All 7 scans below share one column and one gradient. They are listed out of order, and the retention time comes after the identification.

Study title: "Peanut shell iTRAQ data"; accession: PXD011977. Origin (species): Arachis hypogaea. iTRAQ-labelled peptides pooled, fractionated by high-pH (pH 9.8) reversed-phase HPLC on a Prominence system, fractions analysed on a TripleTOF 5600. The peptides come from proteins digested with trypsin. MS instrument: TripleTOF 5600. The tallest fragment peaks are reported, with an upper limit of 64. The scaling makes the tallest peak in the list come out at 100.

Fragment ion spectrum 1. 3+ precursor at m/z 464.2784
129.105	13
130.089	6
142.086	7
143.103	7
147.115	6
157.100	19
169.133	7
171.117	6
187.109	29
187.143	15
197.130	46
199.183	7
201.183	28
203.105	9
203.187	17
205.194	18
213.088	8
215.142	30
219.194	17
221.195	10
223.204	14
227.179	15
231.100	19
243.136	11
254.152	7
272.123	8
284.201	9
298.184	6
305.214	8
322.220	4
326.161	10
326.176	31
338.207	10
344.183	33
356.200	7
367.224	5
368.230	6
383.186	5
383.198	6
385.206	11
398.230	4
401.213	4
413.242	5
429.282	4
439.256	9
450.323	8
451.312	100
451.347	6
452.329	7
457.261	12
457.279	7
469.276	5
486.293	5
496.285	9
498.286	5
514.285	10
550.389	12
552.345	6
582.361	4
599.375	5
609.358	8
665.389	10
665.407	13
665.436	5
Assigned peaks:
| m/z | ion |
|---|---|
| 451.312 | y1 +K(+304.21) |
| 550.389 | y2 +V |
| 665.407 | y3 +D |
| 215.142 | b2 +LT |
| 344.183 | b3 +E |
| 457.261 | b4 +L |
| 197.130 | b2-H2O |
| 326.176 | b3-H2O |
| 439.256 | b4-H2O |
| 552.345 | b5-H2O |
| 609.358 | b6-H2O |
| 187.143 | a2 |
| 272.123 | int GVD |
| 385.206 | int LGVD |
| 413.242 | int ELLG |
| 305.214 | tag ion |
First choice: LTELLGVDVK(+304.21) 0.99
Elution time: 31.5 minutes

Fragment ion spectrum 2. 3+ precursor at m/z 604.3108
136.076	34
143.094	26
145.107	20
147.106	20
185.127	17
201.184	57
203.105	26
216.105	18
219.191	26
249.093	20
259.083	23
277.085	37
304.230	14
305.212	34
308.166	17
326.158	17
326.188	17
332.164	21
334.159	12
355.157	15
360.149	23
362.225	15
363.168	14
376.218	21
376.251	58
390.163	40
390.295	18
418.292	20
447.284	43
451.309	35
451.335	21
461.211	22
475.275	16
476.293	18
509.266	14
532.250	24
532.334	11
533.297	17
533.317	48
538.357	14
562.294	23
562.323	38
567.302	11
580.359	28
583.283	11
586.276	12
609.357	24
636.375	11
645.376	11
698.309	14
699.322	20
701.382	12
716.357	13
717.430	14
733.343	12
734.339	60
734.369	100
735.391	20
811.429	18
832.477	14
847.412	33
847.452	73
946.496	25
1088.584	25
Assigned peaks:
| m/z | ion |
|---|---|
| 376.251 | b1 +(+304.21)-A |
| 447.284 | b2 +A |
| 562.323 | b3 +N(+0.98) |
| 734.369 | b5 +GD |
| 847.452 | b6 +I |
| 946.496 | b7 +V |
| 1088.584 | b9 +AA |
| 203.105 | y2-H2O |
| 847.412 | y8-H2O |
| 716.357 | b5-H2O |
| 332.164 | int AIM(+15.99) |
| 461.211 | int AIM(+15.99)E |
| 305.212 | tag ion |
First choice: (+304.21)-AAN(+0.98)GDIVAAIM(+15.99)ELTT 0.99
Elution time: 56.8 minutes

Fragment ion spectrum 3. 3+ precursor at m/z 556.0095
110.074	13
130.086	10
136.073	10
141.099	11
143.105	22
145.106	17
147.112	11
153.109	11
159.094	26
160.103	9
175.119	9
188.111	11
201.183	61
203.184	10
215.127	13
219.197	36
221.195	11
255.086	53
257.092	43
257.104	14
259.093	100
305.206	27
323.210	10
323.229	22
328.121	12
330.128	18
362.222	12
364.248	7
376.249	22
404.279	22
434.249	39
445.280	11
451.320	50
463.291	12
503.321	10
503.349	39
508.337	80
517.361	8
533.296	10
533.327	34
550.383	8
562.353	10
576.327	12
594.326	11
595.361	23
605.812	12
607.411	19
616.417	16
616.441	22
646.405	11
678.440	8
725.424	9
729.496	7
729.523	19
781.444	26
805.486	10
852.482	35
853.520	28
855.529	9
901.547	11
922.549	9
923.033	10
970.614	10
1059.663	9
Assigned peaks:
| m/z | ion |
|---|---|
| 451.320 | y1 +K(+304.21) |
| 508.337 | y2 +G |
| 607.411 | y3 +V |
| 678.440 | y4 +A |
| 404.279 | b1 +(+304.21)-V |
| 503.349 | b2 +V |
| 616.441 | b3 +L |
| 729.523 | b4 +I |
First choice: (+304.21)-VVLIGDSAVGK(+304.21) 0.98
Elution time: 28.0 minutes

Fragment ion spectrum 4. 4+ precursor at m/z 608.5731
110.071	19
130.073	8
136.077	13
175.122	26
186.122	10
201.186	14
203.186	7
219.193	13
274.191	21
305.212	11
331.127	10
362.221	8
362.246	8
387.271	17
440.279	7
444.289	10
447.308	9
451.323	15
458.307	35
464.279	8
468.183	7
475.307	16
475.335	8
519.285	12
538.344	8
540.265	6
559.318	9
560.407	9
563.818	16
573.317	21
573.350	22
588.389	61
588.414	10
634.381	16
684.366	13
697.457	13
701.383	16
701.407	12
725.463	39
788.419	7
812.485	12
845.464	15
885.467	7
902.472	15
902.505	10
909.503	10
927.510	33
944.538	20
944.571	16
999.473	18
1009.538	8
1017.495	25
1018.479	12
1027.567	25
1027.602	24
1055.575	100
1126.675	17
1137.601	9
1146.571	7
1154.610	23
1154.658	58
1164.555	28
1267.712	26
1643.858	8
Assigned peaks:
| m/z | ion |
|---|---|
| 175.122 | y1 +R |
| 274.191 | y2 +V |
| 387.271 | y3 +L |
| 444.289 | y4 +G |
| 559.318 | y5 +D |
| 788.419 | y7 +TQ |
| 845.464 | y8 +G |
| 902.472 | y9 +G |
| 1017.495 | y10 +N(+0.98) |
| 1164.555 | y11 +F |
| 725.463 | b4 |
| 812.485 | b5 +S |
| 927.510 | b6 +D |
| 1055.575 | b7 +Q |
| 1154.658 | b8 +V |
| 1267.712 | b9 +L |
| 634.381 | b9++ |
| 1643.858 | b13 |
| 999.473 | y10-H2O |
| 1146.571 | y11-H2O |
| 909.503 | b6-H2O |
| 519.285 | b7-H2O++ |
| 1137.601 | b8-NH3 |
| 560.407 | a3 |
| 331.127 | int SDQ |
| 468.183 | int HSDQ |
| 110.071 | imm H |
| 305.212 | tag ion |
First choice: (+304.21)-GLLHSDQVLFN(+0.98)GGTQDGLVR 0.95
Elution time: 34.6 minutes

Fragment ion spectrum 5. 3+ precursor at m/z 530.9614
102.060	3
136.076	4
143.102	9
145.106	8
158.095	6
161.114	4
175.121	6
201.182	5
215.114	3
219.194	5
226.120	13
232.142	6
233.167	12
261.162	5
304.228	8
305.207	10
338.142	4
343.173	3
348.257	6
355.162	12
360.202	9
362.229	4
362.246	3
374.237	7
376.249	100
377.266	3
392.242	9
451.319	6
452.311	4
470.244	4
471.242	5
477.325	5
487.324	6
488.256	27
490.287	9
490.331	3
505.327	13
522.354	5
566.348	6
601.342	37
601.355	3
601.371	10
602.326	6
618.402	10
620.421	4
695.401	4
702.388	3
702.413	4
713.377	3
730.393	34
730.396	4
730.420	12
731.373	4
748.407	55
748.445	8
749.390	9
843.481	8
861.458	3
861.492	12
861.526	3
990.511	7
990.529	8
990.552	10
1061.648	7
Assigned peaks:
| m/z | ion |
|---|---|
| 175.121 | y1 +R |
| 232.142 | y2 +G |
| 360.202 | y3 +Q |
| 488.256 | y4 +Q |
| 601.342 | y5 +I |
| 748.407 | y6 +F |
| 861.492 | y7 +I |
| 990.529 | y8 +E |
| 376.249 | b1 +(+304.21)-A |
| 601.355 | b3 +PQ |
| 730.396 | b4 +E |
| 843.481 | b5 +I |
| 990.552 | b6 +F |
| 158.095 | y1-NH3 |
| 215.114 | y2-NH3 |
| 343.173 | y3-NH3 |
| 470.244 | y4-H2O |
| 731.373 | y6-NH3 |
| 713.377 | b4-NH3 |
| 348.257 | a1 |
| 226.120 | int PQ |
| 355.162 | int PQE |
First choice: (+304.21)-APQEIFIQQGR 0.99
Elution time: 21.6 minutes

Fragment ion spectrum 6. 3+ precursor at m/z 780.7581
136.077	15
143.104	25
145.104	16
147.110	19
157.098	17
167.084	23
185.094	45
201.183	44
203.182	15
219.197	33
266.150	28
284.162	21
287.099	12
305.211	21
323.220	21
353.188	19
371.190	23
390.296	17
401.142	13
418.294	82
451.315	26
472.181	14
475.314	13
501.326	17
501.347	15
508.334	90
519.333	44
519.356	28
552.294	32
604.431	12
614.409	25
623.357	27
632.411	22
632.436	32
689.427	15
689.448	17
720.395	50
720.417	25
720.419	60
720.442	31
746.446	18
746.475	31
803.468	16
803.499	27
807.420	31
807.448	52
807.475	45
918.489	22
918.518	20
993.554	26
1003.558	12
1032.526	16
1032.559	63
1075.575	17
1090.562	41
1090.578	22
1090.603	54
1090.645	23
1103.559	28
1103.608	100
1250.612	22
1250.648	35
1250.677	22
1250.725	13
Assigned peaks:
| m/z | ion |
|---|---|
| 451.315 | y1 +K(+304.21) |
| 508.334 | y2 +G |
| 623.357 | y3 +D |
| 720.419 | y4 +P |
| 807.448 | y5 +S |
| 993.554 | y7 +SV |
| 1090.603 | y8 +P |
| 418.294 | b1 +(+304.21)-L |
| 632.436 | b3 +TL |
| 689.448 | b4 +G |
| 746.475 | b5 +G |
| 803.499 | b6 +G |
| 918.518 | b7 +N(+0.98) |
| 1032.559 | b8 +N |
| 1103.608 | b9 +A |
| 1250.677 | b10 +F |
| 501.326 | b2-H2O |
| 614.409 | b3-H2O |
| 390.296 | a1 |
| 604.431 | a3 |
| 157.098 | int PS-CO |
| 185.094 | int PS |
| 266.150 | int PSV-H2O |
| 284.162 | int PSV |
| 287.099 | int GN(+0.98)N |
| 371.190 | int PSVS |
| 305.211 | tag ion |
First choice: (+304.21)-LTLGGGN(+0.98)NAFPSVSPDGK(+304.21) 0.95
Elution time: 31.7 minutes

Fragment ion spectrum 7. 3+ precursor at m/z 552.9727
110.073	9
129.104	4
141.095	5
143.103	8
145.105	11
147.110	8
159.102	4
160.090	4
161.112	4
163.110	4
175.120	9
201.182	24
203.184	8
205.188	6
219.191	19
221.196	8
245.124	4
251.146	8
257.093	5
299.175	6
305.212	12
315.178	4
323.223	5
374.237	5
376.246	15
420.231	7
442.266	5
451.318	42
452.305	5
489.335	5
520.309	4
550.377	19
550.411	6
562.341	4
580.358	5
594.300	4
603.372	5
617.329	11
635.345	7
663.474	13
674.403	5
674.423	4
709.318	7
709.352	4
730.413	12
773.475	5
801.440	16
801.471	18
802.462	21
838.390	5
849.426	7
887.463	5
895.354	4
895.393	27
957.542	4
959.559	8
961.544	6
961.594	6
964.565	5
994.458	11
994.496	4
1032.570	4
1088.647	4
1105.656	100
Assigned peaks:
| m/z | ion |
|---|---|
| 451.318 | y1 +K(+304.21) |
| 550.377 | y2 +V |
| 663.474 | y3 +I |
| 594.300 | b3 +(+304.21)-SSD |
| 709.318 | b4 +N(+0.98) |
| 838.390 | b5 +E |
| 895.393 | b6 +G |
| 994.458 | b7 +V |
| 305.212 | tag ion |
First choice: (+304.21)-SSDN(+0.98)EGVIVK(+304.21) 0.98
Elution time: 9.7 minutes